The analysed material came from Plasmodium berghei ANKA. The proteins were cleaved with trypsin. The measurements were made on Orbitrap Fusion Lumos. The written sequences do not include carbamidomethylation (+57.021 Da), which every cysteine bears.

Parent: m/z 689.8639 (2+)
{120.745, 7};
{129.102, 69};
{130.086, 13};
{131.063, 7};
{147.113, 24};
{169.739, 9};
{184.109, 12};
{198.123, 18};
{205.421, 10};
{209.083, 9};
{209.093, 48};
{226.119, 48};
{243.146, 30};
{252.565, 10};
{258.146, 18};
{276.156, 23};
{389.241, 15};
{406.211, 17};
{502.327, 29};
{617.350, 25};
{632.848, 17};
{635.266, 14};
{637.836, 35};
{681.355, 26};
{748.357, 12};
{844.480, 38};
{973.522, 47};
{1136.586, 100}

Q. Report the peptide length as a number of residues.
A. The peptide has 11 residues.

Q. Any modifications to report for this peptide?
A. Modifications to report: none.

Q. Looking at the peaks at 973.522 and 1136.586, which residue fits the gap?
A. The step is 163.064; tyrosine (Y) has residue mass 163.063 and matches it.

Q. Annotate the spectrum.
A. 147.11 [y1], 276.16 [y2], 389.24 [y3], 502.33 [y4], 617.35 [y5], 844.48 [y7], 973.52 [y8], 1136.59 [y9], 632.85 [y10++], 243.15 [b2], 406.21 [b3], 129.10 [y1-H2O], 130.09 [y1-NH3], 258.15 [y2-H2O], 226.12 [b2-NH3], 681.36 [parent-NH3++]

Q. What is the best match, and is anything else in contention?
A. NKYENIDLLEK
Reliability: 99%

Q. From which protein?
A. Lysine decarboxylase, putative (PBANKA_1003400, A0A509AMV6), residues 79 to 89.

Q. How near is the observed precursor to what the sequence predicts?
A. -0.5 ppm, based on a calculated m/z of 689.8643.